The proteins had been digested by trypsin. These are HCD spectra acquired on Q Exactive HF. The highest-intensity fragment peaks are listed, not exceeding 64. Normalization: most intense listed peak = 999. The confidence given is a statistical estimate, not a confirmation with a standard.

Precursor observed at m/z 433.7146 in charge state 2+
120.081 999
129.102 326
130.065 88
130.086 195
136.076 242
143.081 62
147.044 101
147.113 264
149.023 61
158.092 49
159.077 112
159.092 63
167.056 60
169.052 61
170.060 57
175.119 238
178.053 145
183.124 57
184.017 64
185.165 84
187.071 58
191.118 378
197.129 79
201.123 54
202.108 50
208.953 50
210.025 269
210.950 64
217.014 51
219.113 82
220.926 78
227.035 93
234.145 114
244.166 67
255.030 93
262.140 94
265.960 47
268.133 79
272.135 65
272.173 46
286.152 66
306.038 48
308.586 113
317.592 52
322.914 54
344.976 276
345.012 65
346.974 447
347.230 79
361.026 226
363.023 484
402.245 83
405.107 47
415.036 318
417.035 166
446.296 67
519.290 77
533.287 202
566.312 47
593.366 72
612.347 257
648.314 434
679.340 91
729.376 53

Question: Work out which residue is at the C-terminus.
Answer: Arginine (R).

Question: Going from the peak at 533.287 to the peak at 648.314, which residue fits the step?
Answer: Observed 115.027, residue mass 115.027, matched to aspartate (D).

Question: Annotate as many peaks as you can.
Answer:
- immonium F, 120.081
- y1-NH3, 158.092
- y1, 175.119
- a2, 191.118
- b2, 219.113
- y2-NH3, 272.135
- y3, 402.245
- y4, 533.287
- y5, 648.314

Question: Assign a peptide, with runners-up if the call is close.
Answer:
1. AFDMINR [0.98]

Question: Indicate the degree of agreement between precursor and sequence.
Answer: Calculated m/z 433.7131 implies an error of +3.5 ppm.

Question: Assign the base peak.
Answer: The peak at m/z 120.081 is the ion immonium F, which here means the immonium ion of phenylalanine.